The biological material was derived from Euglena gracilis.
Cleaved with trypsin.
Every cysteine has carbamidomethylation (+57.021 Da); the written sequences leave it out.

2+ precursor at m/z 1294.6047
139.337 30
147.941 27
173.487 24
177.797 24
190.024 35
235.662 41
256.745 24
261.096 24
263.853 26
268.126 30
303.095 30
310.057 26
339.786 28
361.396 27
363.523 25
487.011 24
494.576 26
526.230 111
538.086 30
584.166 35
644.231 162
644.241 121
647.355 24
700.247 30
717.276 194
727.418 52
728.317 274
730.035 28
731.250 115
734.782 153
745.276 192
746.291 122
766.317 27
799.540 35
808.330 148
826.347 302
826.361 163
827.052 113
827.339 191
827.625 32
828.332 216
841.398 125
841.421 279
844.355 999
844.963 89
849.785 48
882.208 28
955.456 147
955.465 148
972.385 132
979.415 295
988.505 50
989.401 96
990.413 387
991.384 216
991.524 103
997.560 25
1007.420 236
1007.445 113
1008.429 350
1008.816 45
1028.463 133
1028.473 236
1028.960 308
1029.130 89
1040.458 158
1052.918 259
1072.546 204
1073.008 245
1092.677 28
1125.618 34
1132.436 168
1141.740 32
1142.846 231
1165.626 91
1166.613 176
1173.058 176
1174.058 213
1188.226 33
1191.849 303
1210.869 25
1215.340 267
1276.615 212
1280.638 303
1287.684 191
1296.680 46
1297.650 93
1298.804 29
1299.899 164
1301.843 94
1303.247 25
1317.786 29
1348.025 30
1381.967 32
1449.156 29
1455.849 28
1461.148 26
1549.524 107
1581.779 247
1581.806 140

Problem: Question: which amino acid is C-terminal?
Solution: K (lysine).

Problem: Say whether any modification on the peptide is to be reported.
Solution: No modifications to list.

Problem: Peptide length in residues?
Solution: A total of 23 residues.

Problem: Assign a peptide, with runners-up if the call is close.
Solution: ENSDPTTVYPGFDPLNLTTDYTK (confidence 99%)

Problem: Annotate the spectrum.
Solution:
| m/z | ion |
|---|---|
| 526.230 | y4 |
| 728.317 | y6 +TT |
| 841.421 | y7 +L |
| 955.465 | y8 +N |
| 1165.626 | y10 +PL |
| 1280.638 | y11 +D |
| 1581.779 | y14 +PGF |
| 1173.058 | y21++ |
| 644.241 | b6 |
| 745.276 | b7 +T |
| 844.355 | b8 +V |
| 1007.420 | b9 +Y |
| 826.361 | b8-H2O |
| 827.339 | b8-NH3 |
| 989.401 | b9-H2O |
| 990.413 | b9-NH3 |
| 979.415 | a9 |
| 746.291 | b7 M+1 |

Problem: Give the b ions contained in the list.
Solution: b6, b7, b8 and b9.

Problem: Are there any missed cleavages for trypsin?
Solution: No, none.

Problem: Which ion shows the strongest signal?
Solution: The peak at m/z 844.355 comes from b8, that is, the first 8 residues (ENSDPTTV), charge 1+.